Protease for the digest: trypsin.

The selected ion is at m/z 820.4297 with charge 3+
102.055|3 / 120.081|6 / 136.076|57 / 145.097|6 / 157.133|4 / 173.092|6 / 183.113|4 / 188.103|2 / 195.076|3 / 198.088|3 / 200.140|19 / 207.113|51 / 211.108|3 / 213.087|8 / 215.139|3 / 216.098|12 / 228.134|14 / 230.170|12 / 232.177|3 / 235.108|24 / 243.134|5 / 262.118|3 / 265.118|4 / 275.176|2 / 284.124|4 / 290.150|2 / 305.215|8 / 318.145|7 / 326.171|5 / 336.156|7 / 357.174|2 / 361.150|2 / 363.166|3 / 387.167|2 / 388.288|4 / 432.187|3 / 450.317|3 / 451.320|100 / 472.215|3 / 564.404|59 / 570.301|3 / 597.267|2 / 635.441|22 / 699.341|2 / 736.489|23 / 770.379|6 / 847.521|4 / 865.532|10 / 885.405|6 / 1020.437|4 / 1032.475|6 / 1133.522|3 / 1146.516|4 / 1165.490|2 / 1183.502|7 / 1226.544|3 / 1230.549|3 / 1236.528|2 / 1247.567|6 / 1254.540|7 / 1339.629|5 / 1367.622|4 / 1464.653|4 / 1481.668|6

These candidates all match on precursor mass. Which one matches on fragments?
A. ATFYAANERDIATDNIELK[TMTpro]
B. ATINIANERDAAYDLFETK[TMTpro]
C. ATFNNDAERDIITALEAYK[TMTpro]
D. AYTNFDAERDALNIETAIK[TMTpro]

D - AYTNFDAERDALNIETAIK[TMTpro]. Match counts for b and y ions: 3 for A, 2 for B, 3 for C and 12 for D.

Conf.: very high, 99%
Identified fragments: 451.320 y1, 564.404 y2, 136.076 imm(Y), 207.113 a2, 235.108 b2, 736.489 y4, 635.441 y3, 200.140 int. LN-CO, 228.134 int. LN, 216.098 int. TN, 865.532 y5, 305.215 intact tag, 336.156 b3, 1183.502 b10, 1254.540 b11, 318.145 b3-H2O, 145.097 int. TA-CO, 1481.668 b13, 120.081 imm(F), 173.092 int. TA, 243.134 int. IE, 1339.629 a12, 847.521 y5-H2O, 265.118 int. YT, 1464.653 b13-NH3, 1367.622 b12, 363.166 int. TNF, 262.118 int. NF, 215.139 int. IE-CO, 102.055 imm(E), 432.187 b4-H2O, 198.088 int. TN-H2O, 472.215 int. DAER, 1226.544 a11, 1165.490 b10-H2O, 1236.528 b11-H2O, 597.267 b5, 357.174 int. NIE, 188.103 int. TN-CO